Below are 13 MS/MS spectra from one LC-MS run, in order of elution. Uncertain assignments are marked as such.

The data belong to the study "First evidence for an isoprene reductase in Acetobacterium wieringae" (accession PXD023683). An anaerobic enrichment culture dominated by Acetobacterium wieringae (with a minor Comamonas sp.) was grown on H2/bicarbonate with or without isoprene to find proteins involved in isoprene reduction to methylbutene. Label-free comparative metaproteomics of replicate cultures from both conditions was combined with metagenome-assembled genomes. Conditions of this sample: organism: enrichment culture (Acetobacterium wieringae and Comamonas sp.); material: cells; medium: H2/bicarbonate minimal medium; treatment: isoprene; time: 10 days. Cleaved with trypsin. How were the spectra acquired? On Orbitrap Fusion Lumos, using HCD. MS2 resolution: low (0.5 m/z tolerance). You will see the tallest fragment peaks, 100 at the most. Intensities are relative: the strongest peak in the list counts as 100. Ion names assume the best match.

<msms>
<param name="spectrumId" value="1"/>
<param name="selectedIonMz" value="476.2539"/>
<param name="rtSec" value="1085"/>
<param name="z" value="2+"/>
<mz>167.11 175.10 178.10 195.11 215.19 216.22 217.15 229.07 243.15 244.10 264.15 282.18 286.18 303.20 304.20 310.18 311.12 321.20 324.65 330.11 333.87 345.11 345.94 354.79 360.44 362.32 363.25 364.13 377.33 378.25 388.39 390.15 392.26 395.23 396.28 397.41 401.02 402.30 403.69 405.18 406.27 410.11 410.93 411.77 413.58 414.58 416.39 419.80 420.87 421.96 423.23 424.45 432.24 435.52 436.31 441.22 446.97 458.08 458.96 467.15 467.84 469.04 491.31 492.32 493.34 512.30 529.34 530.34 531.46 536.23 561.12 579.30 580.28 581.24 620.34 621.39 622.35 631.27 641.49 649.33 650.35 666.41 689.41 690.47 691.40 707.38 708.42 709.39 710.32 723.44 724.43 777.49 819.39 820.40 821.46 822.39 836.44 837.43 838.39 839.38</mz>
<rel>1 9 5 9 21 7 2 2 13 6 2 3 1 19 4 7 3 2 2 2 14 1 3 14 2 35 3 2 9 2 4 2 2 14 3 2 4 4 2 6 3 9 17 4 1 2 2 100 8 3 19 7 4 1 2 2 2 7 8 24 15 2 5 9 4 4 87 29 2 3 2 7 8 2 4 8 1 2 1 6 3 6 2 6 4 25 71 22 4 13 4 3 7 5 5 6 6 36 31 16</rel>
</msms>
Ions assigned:
175.10,y1
229.07,b2
303.20,y2
333.87,y5++
362.32,y6++
395.23,a4
405.18,b4-H2O
419.80,y7++
423.23,b4
432.24,y3
467.15,precursor-H2O++
512.30,y4-NH3
529.34,y4
530.34,y4 iso1
666.41,y5
723.44,y6
724.43,y6 iso1
777.49,b7
838.39,y7
839.38,y7 iso1
Top candidate: LN[Deamidated]GHPEKR
ID confidence: 0.99
Close rivals: none found
Modified residues: deamidation on N2
Calculated monoisotopic mass: 950.4934 Da
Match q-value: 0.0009

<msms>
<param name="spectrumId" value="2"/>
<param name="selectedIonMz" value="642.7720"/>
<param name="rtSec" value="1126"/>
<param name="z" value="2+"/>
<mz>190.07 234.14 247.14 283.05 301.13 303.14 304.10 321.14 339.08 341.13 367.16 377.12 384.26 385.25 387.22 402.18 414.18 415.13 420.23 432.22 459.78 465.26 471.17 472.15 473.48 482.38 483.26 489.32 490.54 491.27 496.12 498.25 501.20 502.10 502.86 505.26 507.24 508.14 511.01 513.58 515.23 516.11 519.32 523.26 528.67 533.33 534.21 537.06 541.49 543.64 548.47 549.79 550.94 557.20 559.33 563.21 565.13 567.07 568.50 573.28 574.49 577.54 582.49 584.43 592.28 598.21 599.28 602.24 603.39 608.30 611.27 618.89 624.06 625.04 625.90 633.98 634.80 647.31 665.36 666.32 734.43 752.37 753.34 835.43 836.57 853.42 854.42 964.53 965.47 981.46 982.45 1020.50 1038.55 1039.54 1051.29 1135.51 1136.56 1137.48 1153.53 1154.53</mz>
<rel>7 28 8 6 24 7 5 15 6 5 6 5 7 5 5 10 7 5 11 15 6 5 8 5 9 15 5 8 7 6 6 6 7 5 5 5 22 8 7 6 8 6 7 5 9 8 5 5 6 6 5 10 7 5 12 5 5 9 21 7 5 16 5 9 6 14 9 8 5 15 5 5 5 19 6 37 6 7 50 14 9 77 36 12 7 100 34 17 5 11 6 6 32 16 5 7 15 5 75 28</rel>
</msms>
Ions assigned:
234.14,y2
247.14,b2
402.18,y4-H2O
414.18,b4-H2O
420.23,y4
432.22,b4
482.38,y10-H2O++
489.32,y5-H2O
491.27,y10++
505.26,a5
507.24,y5
508.14,y5 iso1
515.23,b5-H2O
533.33,b5
577.54,y12++
592.28,a6
602.24,b6-H2O
608.30,y6
633.98,precursor-H2O++
647.31,y7-H2O
665.36,y7
666.32,y7 iso1
734.43,y8-H2O
752.37,y8
753.34,y8 iso1
835.43,y9-H2O
836.57,y9-H2O iso1
853.42,y9
854.42,y9 iso1
964.53,y10-NH3
965.47,y10-NH3 iso1
981.46,y10
982.45,y10 iso1
1020.50,y11-H2O
1038.55,y11
1039.54,y11 iso1
1135.51,y12-H2O
1136.56,y12-NH3
1137.48,y12-NH3 iso1
1153.53,y12
1154.53,y12 iso1
Top candidate: MN[Deamidated]GQTSGTSGESK
ID confidence: 0.98
Close rivals: none found
Modified residues: deamidation on N2
Calculated monoisotopic mass: 1283.5300 Da
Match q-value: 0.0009

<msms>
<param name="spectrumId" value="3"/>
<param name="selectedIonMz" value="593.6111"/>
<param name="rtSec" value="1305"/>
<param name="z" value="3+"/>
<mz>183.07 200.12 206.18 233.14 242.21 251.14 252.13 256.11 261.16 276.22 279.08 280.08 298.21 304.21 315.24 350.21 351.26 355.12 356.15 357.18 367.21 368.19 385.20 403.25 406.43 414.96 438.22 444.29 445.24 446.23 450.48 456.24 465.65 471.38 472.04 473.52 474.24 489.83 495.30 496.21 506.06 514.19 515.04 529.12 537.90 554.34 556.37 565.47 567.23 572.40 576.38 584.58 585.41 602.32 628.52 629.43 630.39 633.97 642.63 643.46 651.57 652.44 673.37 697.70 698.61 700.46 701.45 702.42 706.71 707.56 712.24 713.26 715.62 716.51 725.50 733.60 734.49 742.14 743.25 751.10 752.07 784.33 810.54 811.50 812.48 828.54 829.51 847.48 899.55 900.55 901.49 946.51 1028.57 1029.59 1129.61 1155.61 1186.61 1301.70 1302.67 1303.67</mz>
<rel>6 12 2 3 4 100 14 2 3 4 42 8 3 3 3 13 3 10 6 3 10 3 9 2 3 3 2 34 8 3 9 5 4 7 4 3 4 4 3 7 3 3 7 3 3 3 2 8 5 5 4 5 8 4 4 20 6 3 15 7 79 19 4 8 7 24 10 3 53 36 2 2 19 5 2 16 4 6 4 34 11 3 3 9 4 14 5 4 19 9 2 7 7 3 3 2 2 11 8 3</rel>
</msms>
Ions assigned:
251.14,a2
261.16,b2-H2O
276.22,y2
279.08,b2
350.21,b3
351.26,b3 iso1
414.96,y8++
444.29,y4
445.24,y4 iso1
450.48,y9++
554.34,y5-H2O
572.40,y5
629.43,y6
630.39,y6 iso1
651.57,y13++
700.46,y7
701.45,y7 iso1
715.62,y14++
751.10,y15++
811.50,y8-NH3
812.48,y8-NH3 iso1
828.54,y8
829.51,y8 iso1
899.55,y9
900.55,y9 iso1
1028.57,y10
1029.59,y10 iso1
1129.61,y11
1186.61,y12
1301.70,y13
1302.67,y13 iso1
Top candidate: DYAQN[Deamidated]GTEAQAGKPAEK
ID confidence: 0.95
Close rivals: none found
Modified residues: deamidation on N5
Calculated monoisotopic mass: 1777.8119 Da
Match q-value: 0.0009

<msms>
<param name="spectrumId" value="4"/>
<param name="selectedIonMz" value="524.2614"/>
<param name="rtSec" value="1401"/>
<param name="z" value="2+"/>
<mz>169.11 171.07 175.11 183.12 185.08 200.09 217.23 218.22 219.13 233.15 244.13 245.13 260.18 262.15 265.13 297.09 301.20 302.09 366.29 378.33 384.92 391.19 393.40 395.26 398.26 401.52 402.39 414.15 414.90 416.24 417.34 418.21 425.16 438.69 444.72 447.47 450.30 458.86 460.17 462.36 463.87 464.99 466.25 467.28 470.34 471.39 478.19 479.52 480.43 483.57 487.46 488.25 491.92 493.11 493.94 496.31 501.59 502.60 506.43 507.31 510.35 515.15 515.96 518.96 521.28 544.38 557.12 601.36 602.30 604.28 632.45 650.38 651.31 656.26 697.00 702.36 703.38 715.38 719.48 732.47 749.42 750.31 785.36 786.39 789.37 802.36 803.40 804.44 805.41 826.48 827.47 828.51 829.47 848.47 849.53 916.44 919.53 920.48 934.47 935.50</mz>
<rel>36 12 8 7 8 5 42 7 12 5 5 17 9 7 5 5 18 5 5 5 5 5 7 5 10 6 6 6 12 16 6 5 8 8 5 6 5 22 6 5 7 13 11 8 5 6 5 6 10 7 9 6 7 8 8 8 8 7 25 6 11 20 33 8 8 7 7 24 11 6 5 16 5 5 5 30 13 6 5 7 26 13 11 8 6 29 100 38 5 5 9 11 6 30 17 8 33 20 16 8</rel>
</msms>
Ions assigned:
217.23,a2
244.13,y2
245.13,b2
301.20,y3
398.26,y4-H2O
416.24,y4
417.34,y4 iso1
515.15,precursor-H2O++
544.38,y5
601.36,y6
602.30,y6 iso1
632.45,b6
702.36,y7
703.38,y7 iso1
785.36,y8-H2O
803.40,y8
916.44,y9-H2O
934.47,y9
935.50,y9 iso1
Top candidate: LMTTGQN[Deamidated]GPK
ID confidence: 0.98
Close rivals: none found
Modified residues: deamidation on N7
Calculated monoisotopic mass: 1046.5066 Da
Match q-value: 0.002

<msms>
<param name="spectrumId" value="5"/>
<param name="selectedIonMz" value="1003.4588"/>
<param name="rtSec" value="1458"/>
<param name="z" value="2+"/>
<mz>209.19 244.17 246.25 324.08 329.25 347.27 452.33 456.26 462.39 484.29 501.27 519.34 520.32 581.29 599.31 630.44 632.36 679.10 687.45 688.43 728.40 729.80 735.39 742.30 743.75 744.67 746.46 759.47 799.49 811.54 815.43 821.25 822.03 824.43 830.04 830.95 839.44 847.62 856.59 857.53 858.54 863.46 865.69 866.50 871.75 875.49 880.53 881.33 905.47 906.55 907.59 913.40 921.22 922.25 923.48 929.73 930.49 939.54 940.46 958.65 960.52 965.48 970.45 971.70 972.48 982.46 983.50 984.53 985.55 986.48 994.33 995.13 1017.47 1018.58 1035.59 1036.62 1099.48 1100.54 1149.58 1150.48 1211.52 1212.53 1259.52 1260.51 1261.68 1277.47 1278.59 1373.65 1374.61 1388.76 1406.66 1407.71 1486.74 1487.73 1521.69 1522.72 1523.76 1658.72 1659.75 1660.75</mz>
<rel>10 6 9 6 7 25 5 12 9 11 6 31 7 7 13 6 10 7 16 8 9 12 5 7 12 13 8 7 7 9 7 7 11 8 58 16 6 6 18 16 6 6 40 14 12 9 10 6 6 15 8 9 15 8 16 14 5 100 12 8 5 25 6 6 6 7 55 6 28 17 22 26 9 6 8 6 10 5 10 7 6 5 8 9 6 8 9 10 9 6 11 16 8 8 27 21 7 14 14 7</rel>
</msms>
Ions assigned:
246.25,y2
347.27,b3 or y3
456.26,a4
462.39,y4
484.29,b4
501.27,y5-H2O
519.34,y5
520.32,y5 iso1
581.29,b5-H2O
599.31,b5
632.36,y6
687.45,b11++
728.40,b6
746.46,y7
830.04,y14++ or b14++
839.44,b7-NH3
856.59,y15-H2O++ or b7
865.69,y15++
880.53,b15++
906.55,y8
907.59,y8 iso1
970.45,b8
994.33,precursor-H2O++
1017.47,y9-H2O
1035.59,y9
1036.62,y9 iso1
1099.48,b9
1100.54,b9 iso1
1149.58,y10
1150.48,y10 iso1
1259.52,b10
1373.65,b11
1374.61,b11 iso1
1388.76,y12-H2O
1406.66,y12
1486.74,b12
1487.73,b12 iso1
1521.69,y13
1522.72,y13 iso1
1658.72,y14 or b14
Top candidate: FKAHDEQNEC[Carbamidomethyl]NIGDTVK picked at isotope +1
ID confidence: 0.99
Close rivals: none found
Modified residues: carbamidomethylation on C10
Calculated monoisotopic mass: 2003.9007 Da
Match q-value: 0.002

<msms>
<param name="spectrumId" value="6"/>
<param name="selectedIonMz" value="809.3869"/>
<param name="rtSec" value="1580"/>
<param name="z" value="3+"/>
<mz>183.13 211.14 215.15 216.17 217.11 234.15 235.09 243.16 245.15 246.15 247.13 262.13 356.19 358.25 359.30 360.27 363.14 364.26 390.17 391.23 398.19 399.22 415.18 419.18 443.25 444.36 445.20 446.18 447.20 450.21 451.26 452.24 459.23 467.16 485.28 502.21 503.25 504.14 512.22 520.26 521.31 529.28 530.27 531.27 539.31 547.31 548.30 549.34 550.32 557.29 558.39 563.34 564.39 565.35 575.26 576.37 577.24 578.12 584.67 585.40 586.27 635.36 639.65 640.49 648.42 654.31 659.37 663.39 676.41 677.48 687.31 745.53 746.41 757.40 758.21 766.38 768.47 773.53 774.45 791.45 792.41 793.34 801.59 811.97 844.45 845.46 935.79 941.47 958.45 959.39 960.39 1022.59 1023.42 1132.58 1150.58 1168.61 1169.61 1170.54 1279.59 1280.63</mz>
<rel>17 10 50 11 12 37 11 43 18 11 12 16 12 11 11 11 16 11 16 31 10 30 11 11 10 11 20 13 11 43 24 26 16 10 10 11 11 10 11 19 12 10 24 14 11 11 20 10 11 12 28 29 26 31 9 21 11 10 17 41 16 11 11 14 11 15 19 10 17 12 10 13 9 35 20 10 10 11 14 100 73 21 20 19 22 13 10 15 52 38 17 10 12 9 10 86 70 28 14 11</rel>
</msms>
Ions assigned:
215.15,a2
243.16,b2
245.15,y2-NH3
262.13,y2
356.19,b3
399.22,y3
443.25,b4
539.31,b5-H2O
557.29,b5
585.40,y5
586.27,y5 iso1
654.31,b6-H2O
757.40,y7
758.21,y7 iso1
844.45,y8
845.46,y8 iso1
941.47,b9-NH3 or y9-NH3
958.45,y9 or b9
1168.61,y11
1169.61,y11 iso1
Top candidate: EIISNN[Deamidated]GQTTAQPINSGDSVHDK
ID confidence: 0.80
Close rivals: EIISNNGQ[Deamidated]TTAQPINSGDSVHDK (confidence 0.10)
The doubt is over which residue is modified.

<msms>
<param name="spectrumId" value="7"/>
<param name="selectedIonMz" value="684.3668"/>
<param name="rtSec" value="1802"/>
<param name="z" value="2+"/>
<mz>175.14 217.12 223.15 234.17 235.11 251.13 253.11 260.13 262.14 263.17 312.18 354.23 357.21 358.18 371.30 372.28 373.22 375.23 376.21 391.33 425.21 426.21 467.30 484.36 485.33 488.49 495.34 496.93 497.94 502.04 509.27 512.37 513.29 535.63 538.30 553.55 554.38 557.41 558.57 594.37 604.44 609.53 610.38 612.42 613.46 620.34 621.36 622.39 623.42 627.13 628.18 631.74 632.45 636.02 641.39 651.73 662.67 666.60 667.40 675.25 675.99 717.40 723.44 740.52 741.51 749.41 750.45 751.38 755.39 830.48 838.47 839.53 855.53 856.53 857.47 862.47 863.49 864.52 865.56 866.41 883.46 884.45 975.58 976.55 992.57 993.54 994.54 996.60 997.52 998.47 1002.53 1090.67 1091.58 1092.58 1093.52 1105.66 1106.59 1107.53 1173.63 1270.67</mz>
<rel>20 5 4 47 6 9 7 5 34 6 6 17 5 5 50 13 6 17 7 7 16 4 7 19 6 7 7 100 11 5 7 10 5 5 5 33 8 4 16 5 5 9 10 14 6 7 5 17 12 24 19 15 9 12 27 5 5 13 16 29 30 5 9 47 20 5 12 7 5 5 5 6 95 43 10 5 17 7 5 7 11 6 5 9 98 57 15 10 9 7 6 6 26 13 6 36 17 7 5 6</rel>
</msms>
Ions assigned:
175.14,y1
234.17,a2
262.14,b2
354.23,y3-NH3
357.21,b3-H2O
371.30,y3
372.28,y3 iso1
375.23,b3
467.30,y4-NH3
484.36,y4
485.33,y4 iso1
495.34,b4-NH3
496.93,y8++
512.37,b4
553.55,y9++
594.37,y5-H2O
610.38,b5-NH3
612.42,y5
613.46,y5 iso1
627.13,y10++ or b5
723.44,y6-NH3
740.52,y6
741.51,y6 iso1
755.39,b6
838.47,y7-NH3
855.53,y7
856.53,y7 iso1
866.41,b7-NH3
883.46,b7
884.45,b7 iso1
975.58,y8-NH3
992.57,y8
993.54,y8 iso1
996.60,b8
1105.66,y9
1106.59,y9 iso1
Top candidate: NFLHDQQIPVR picked at isotope +1
ID confidence: 0.99
Close rivals: none found
Modified residues: none
Calculated monoisotopic mass: 1365.7153 Da
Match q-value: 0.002

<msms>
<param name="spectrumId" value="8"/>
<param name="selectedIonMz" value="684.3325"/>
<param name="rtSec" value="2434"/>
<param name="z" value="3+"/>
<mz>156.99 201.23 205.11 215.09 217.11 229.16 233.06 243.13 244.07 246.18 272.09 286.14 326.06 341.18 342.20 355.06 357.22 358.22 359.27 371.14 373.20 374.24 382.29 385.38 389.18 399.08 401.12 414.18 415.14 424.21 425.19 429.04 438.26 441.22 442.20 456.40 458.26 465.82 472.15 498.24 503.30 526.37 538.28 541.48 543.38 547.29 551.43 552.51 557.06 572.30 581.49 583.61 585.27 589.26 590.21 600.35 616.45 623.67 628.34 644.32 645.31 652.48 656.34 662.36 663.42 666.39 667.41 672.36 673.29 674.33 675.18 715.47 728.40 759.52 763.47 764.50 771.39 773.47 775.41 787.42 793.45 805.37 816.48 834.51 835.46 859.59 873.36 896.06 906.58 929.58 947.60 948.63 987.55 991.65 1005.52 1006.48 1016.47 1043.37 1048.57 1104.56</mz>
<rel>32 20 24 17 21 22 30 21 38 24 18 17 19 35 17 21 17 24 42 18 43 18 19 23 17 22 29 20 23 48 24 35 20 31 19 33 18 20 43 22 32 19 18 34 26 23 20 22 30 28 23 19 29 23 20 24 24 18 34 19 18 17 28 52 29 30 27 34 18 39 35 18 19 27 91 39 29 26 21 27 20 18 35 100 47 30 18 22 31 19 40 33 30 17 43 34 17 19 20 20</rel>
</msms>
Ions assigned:
233.06,b2
246.18,y2
359.27,y3
382.29,y7++
503.30,b9++
547.29,y5
656.34,b6-H2O
662.36,y6
663.42,y6 iso1
674.33,b6
763.47,y7
764.50,y7 iso1
805.37,b7
834.51,y8
835.46,y8 iso1
859.59,y16++
947.60,y9
1005.52,b9
1006.48,b9 iso1
1104.56,b10
Top candidate: TMTPDQMAEVLATN[Deamidated]GMLVK
ID confidence: 0.98
Close rivals: none found
Modified residues: deamidation on N14
Calculated monoisotopic mass: 2049.9785 Da
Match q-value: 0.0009

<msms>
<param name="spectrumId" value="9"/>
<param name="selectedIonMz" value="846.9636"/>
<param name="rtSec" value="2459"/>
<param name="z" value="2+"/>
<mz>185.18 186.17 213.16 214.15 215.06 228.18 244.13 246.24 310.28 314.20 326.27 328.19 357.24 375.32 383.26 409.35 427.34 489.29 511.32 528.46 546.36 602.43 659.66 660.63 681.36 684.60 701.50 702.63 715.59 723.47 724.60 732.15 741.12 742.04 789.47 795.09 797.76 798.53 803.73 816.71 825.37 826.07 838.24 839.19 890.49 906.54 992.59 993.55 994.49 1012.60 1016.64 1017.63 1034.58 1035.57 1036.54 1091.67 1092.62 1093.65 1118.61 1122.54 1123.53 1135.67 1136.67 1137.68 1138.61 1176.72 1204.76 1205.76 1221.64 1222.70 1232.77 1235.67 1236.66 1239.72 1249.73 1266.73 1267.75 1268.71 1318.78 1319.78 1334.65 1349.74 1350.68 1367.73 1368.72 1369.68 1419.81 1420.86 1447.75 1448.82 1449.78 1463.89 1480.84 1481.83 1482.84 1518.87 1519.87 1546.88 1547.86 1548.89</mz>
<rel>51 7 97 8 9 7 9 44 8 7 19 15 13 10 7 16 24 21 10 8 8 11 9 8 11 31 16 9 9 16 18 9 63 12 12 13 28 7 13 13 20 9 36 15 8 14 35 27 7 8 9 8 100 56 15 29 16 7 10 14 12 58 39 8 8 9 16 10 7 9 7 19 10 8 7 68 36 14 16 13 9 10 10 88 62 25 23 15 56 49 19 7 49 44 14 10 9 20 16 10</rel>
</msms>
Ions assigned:
185.18,a2
213.16,b2
228.18,y2-H2O
246.24,y2
326.27,b3
357.24,y3-H2O
375.32,y3
409.35,b4-H2O
427.34,b4
489.29,y4
602.43,y5
684.60,y12++
701.50,y6
702.63,y6 iso1
741.12,y13++
797.76,y14++
838.24,precursor-H2O++
992.59,b9
993.55,b9 iso1
1034.58,y9
1035.57,y9 iso1
1091.67,b10
1092.62,b10 iso1
1118.61,y10-NH3
1135.67,y10
1136.67,y10 iso1
1176.72,a11
1204.76,b11
1205.76,b11 iso1
1249.73,y11-NH3
1266.73,y11
1267.75,y11 iso1
1318.78,b12
1319.78,b12 iso1
1349.74,y12-H2O
1350.68,y12-NH3
1367.73,y12
1368.72,y12 iso1
1419.81,a13
1447.75,b13
1448.82,b13 iso1
1463.89,y13-NH3
1480.84,y13
1481.83,y13 iso1
1518.87,a14
1546.88,b14
1547.86,b14 iso1
Top candidate: VLLTMTPVDVINEVK plus a sodium ion in place of a proton (+21.982 Da), site not determined
ID confidence: 0.90
Close rivals: none found

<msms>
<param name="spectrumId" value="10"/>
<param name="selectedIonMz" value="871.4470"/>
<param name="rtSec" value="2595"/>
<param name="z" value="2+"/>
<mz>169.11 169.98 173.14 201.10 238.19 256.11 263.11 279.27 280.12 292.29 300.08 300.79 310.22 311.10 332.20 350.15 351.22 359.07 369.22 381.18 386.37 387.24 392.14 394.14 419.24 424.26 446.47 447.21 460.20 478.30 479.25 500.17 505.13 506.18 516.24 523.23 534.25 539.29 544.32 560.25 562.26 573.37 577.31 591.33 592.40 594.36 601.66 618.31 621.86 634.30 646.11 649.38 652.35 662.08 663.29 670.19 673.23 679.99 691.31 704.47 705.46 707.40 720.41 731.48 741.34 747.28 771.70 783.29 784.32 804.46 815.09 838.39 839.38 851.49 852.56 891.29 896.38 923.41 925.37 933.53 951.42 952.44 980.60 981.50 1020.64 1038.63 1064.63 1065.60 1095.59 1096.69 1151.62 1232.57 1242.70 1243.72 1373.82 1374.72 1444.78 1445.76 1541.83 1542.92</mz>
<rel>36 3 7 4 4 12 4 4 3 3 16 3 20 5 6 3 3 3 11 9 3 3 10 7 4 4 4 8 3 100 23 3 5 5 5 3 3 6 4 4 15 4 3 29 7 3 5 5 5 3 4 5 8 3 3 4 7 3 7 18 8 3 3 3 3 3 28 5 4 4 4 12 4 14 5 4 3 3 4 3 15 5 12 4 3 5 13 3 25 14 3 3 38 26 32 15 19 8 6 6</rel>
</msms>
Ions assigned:
173.14,a2
201.10,b2
292.29,y2-H2O
310.22,y2
369.22,b4
381.18,y3
460.20,y4-H2O
478.30,y4
479.25,y4 iso1
573.37,y5-H2O
591.33,y5
592.40,y5 iso1
621.86,y10++
704.47,y6
705.46,y6 iso1
771.70,y13++
851.49,y7
852.56,y7 iso1
980.60,y8
981.50,y8 iso1
1038.63,b9
1095.59,y9
1096.69,y9 iso1
1151.62,b10
1242.70,y10
1243.72,y10 iso1
1373.82,y11
1374.72,y11 iso1
1444.78,y12
1445.76,y12 iso1
1541.83,y13
1542.92,y13 iso1
Top candidate: ISPAMFDEFILPAYK
ID confidence: 0.99
Close rivals: none found
Modified residues: none
Calculated monoisotopic mass: 1740.8797 Da
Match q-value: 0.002

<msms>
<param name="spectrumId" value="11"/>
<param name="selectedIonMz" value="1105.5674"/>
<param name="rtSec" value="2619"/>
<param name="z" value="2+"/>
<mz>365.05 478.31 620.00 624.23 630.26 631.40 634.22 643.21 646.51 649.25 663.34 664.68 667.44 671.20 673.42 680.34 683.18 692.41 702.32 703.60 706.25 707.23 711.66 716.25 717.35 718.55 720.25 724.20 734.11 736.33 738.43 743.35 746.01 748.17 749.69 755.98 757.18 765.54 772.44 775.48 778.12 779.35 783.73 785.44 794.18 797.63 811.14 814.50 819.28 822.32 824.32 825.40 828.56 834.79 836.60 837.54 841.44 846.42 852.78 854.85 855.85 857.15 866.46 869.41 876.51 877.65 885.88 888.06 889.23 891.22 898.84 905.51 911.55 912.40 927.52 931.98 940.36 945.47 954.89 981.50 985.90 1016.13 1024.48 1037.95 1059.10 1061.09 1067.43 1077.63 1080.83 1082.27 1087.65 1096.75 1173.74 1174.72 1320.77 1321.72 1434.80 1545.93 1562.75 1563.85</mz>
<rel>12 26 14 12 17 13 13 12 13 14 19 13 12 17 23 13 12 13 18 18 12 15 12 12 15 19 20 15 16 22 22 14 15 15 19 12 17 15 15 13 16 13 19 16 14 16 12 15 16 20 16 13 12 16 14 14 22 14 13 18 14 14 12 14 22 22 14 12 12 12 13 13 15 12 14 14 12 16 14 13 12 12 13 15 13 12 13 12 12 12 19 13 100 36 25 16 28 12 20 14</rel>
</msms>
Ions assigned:
478.31,y4
630.26,b7-H2O
876.51,y8
1096.75,precursor-H2O++
1173.74,y11
1174.72,y11 iso1
1320.77,y12
1321.72,y12 iso1
1434.80,y13
1562.75,y14
1563.85,y14 iso1
Top candidate: EAGFSGVQNFPTVGLIDGVFR
ID confidence: 0.85
Close rivals: none found
Modified residues: none
Calculated monoisotopic mass: 2209.1168 Da
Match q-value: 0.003

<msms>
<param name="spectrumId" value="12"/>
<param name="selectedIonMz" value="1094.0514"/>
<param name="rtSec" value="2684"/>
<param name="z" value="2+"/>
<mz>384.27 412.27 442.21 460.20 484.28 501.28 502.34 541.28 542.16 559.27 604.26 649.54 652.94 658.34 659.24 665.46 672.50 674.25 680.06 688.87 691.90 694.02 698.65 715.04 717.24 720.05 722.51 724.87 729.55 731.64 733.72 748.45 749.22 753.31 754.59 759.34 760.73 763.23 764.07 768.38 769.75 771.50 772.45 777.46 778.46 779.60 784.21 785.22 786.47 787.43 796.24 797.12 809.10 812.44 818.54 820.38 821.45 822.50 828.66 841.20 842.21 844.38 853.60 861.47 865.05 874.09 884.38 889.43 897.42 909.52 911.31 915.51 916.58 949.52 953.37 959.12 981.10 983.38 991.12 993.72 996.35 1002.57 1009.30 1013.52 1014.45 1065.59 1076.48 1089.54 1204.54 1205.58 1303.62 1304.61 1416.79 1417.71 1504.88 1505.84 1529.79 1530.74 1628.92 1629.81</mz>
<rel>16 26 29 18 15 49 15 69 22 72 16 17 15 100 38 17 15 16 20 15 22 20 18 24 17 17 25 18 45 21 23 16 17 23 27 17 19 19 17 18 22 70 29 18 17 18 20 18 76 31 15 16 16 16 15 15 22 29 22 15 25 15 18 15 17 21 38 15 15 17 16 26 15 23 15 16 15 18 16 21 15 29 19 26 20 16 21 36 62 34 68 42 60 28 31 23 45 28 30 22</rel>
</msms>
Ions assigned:
442.21,b4-H2O
460.20,b4
484.28,y4-NH3
501.28,y4
502.34,y4 iso1
541.28,b5-H2O
542.16,b5-H2O iso1
559.27,b5
658.34,b6
659.24,b6 iso1
729.55,y6
768.38,y7-H2O
771.50,b7
772.45,b7 iso1
786.47,y7
787.43,y7 iso1
884.38,b8
897.42,y8-H2O
915.51,y8
916.58,y8 iso1
1002.57,y9
1089.54,y10
1204.54,y11
1205.58,y11 iso1
1303.62,y12
1304.61,y12 iso1
1416.79,y13
1417.71,y13 iso1
1529.79,y14
1530.74,y14 iso1
1628.92,y15
1629.81,y15 iso1
Top candidate: [Carbamyl]-TVDTVVLLVDSSEGPMPQTR
ID confidence: 0.85
Close rivals: none found
Modified residues: carbamylation on the N-terminus
Calculated monoisotopic mass: 2186.0889 Da
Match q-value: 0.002

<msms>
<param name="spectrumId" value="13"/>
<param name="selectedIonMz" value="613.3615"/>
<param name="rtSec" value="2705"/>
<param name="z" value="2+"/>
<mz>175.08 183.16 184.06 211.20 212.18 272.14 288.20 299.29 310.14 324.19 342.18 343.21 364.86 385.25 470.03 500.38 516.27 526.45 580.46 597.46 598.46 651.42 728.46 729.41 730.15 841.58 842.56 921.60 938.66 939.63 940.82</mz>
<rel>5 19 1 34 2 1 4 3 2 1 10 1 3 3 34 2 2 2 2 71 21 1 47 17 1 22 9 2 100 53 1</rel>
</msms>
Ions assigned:
299.29,y5++
364.86,y6++
385.25,b4
470.03,y8++
500.38,y4
526.45,y9++
580.46,y5-NH3
597.46,y5
598.46,y5 iso1
728.46,y6
729.41,y6 iso1
841.58,y7
842.56,y7 iso1
938.66,y8
939.63,y8 iso1
Top candidate: CAIPLMPVIIR
ID confidence: 0.99
Close rivals: none found
Modified residues: none
Calculated monoisotopic mass: 1224.7087 Da
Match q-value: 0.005